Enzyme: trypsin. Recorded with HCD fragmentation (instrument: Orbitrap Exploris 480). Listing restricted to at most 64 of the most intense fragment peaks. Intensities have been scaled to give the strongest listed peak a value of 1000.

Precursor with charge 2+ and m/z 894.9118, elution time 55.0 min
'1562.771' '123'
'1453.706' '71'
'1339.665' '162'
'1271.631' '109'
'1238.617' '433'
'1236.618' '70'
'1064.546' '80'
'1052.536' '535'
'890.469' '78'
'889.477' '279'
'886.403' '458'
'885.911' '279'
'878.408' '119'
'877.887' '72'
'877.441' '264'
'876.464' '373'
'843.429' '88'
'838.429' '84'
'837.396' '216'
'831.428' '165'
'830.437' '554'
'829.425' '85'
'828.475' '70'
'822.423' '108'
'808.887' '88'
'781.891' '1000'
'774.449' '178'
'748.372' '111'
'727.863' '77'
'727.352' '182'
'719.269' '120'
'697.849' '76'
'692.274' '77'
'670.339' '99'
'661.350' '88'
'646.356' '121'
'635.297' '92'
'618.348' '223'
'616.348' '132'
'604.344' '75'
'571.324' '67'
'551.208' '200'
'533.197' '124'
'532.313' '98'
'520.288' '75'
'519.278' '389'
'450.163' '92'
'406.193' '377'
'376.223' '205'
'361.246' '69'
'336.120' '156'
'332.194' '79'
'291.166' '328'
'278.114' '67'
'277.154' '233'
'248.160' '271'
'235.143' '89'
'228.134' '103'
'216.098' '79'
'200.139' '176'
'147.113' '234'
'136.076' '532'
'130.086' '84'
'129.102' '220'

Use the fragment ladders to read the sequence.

For precursor m/z 894.9118 and charge 2+: neutral mass 1787.809 Da.

y-ion ladder, read starting at the C-terminus, from H2O plus a proton (19.018):
y1 147.113: +128.095 = K
y2 248.160: +101.047 = T
y3 361.246: +113.086 = L/I
y5 532.313: +171.067 = possibly G + N (order not shown)
y6 646.356: +114.043 = N
y7 774.449: +128.093 = K
y8 889.477: +115.028 = D
y9 1052.536: +163.059 = Y
y10 1238.617: +186.081 = W
y11 1339.665: +101.048 = T
y12 1453.706: +114.041 = N
Gap from the last y ion to MH+: 335.11 = an open gap

Take a proton (1.007) as the start and read the b series from the N-terminus:
b(n) 336.120: +335.113 = an open gap
b(n) 450.163: +114.043 = N
b(n) 551.208: +101.045 = T

What the steps support is <335.113>NTWYDKN<171.067>LTK; they leave the rest open. I and L are not distinguished.

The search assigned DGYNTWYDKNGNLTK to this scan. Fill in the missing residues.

335.113 = DGY (calculated 335.112)
171.067 = GN (calculated 171.064)
The peptide's calculated mass is 1787.811 Da.

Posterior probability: 0.99
Peaks accounted for: 129.102 = y1-H2O | 130.086 = y1-NH3 | 136.076 = immonium Y | 147.113 = y1 | 216.098 = internal NT | 248.160 = y2 | 278.114 = internal YN | 336.120 = b3 | 361.246 = y3 | 450.163 = b4 | 532.313 = y5 | 533.197 = b5-H2O | 551.208 = b5 | 646.356 = y6 | 670.339 = y11 2+ | 719.269 = b6-H2O | 727.352 = y12 2+ | 774.449 = y7 | 808.887 = y13 2+ | 837.396 = y14 2+ | 885.911 = precursor-H2O 2+ | 886.403 = precursor-NH3 2+ | 889.477 = y8 | 1052.536 = y9 | 1238.617 = y10 | 1339.665 = y11 | 1453.706 = y12
Likely interfering peptide: NLPAGC[Carbamidomethyl]ILEHNPAAGQK, 2+, precursor 895.45. Ions: 228.134 = b2 | 332.194 = y3 | 571.324 = y6 | 822.423 = y8 | 1064.546 = y10 | 1562.771 = y15